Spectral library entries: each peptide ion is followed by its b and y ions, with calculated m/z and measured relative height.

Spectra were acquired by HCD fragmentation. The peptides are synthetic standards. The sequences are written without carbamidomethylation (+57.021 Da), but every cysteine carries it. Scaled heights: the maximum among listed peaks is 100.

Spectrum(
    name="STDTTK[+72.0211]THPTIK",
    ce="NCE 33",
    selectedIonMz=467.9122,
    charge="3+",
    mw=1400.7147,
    ions=[(147.113,25,"y1"),(189.087,20,"b2"),(260.197,6,"y2"),(361.245,4,"y3"),(405.162,1,"b4"),(448.764,4,"y7^2"),(458.297,28,"y4"),(499.287,7,"y8^2"),(506.209,100,"b5"),(549.811,4,"y9^2"),(595.356,5,"y5"),(607.325,3,"y10^2"),(696.404,9,"y6"),(706.325,2,"b6"),(896.520,11,"y7"),(997.568,9,"y8")]
)

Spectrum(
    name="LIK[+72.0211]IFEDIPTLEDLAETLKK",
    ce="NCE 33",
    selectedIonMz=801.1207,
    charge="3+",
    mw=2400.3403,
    ions=[(147.113,9,"y1"),(227.175,12,"b2"),(275.208,8,"y2"),(388.292,5,"y3"),(427.292,77,"b3"),(489.340,8,"y4"),(540.376,13,"b4"),(618.382,9,"y5"),(621.853,3,"b10^2"),(679.382,46,"y12^2"),(687.444,4,"b5"),(689.419,14,"y6"),(735.924,6,"y13^2"),(800.429,3,"b13^2"),(802.503,15,"y7"),(917.530,19,"y8"),(931.493,21,"y16^2"),(931.513,21,"b7"),(1044.598,4,"b8"),(1046.573,31,"y9"),(1159.657,23,"y10"),(1242.698,3,"b10"),(1260.705,18,"y11"),(1357.757,100,"y12"),(1470.841,3,"y13"),(1585.868,5,"y14")]
)

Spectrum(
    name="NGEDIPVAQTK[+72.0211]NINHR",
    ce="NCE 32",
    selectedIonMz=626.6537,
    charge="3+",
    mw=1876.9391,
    ions=[(172.072,28,"b2"),(175.119,20,"y1"),(301.114,17,"b3"),(312.178,7,"y2"),(327.178,6,"y5^2"),(416.141,13,"b4"),(426.221,14,"y3"),(477.759,3,"y7^2"),(529.225,2,"b5"),(539.305,6,"y4"),(541.789,2,"y8^2"),(577.307,33,"y9^2"),(653.348,14,"y5"),(675.368,100,"y11^2"),(731.910,5,"y12^2"),(789.423,4,"y13^2"),(853.464,9,"y6"),(853.945,1,"y14^2"),(882.455,4,"y15^2"),(924.442,2,"b9"),(954.512,18,"y7"),(1082.570,18,"y8"),(1153.607,7,"y9"),(1252.676,7,"y10"),(1349.728,4,"y11")]
)

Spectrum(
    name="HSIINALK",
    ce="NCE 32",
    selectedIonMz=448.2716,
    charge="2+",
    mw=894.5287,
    ions=[(147.113,100,"y1"),(225.098,24,"b2"),(226.137,1,"b4^2"),(260.197,23,"y2"),(318.677,3,"b6^2"),(331.234,1,"y3"),(338.182,9,"b3"),(445.277,3,"y4"),(451.266,5,"b4"),(558.361,6,"y5"),(565.309,19,"b5"),(636.346,20,"b6"),(671.445,7,"y6"),(749.430,8,"b7"),(758.477,15,"y7")]
)

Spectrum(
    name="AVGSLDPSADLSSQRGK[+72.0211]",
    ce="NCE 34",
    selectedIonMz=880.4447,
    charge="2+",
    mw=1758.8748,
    ions=[(171.113,27,"b2"),(228.134,100,"b3"),(276.155,10,"y2"),(315.166,16,"b4"),(560.315,14,"y4"),(647.347,28,"y5"),(847.463,33,"y7"),(962.490,47,"y8")]
)

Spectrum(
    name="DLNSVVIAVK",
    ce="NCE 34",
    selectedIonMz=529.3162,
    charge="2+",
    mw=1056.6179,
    ions=[(147.113,60,"y1"),(229.118,62,"b2"),(246.181,19,"y2"),(317.218,44,"y3"),(343.161,13,"b3"),(430.193,9,"b4"),(430.302,43,"y4"),(529.262,12,"b5"),(529.371,80,"y5"),(628.330,5,"b6"),(628.439,35,"y6"),(715.471,59,"y7"),(829.514,100,"y8")]
)

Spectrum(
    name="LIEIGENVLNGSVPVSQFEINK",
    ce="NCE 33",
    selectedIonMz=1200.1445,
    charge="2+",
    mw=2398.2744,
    ions=[(147.113,5,"y1"),(227.175,28,"b2"),(261.156,19,"y2"),(356.218,30,"b3"),(374.240,8,"y3"),(469.302,4,"b4"),(503.282,16,"y4"),(526.324,2,"b5"),(650.351,17,"y5"),(655.366,5,"b6"),(769.409,6,"b7"),(778.409,7,"y6"),(865.441,32,"y7"),(868.477,12,"b8"),(964.510,4,"y8"),(1061.563,100,"y9"),(1152.626,2,"b11"),(1160.631,10,"y10"),(1247.663,5,"y11"),(1304.684,23,"y12"),(1418.727,14,"y13"),(1531.812,14,"y14"),(1630.880,3,"y15"),(1744.923,2,"y16"),(1930.987,2,"y18")]
)

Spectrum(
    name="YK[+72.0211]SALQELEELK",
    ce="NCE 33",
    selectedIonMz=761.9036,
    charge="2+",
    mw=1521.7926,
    ions=[(147.113,100,"y1"),(260.197,10,"y2"),(364.187,27,"b2"),(389.239,13,"y3"),(451.219,9,"b3"),(518.282,9,"y4"),(522.256,6,"b4"),(631.366,12,"y5"),(680.372,13,"y11^2"),(760.409,9,"y6"),(888.467,12,"y7"),(1072.589,15,"y9"),(1159.620,64,"y10")]
)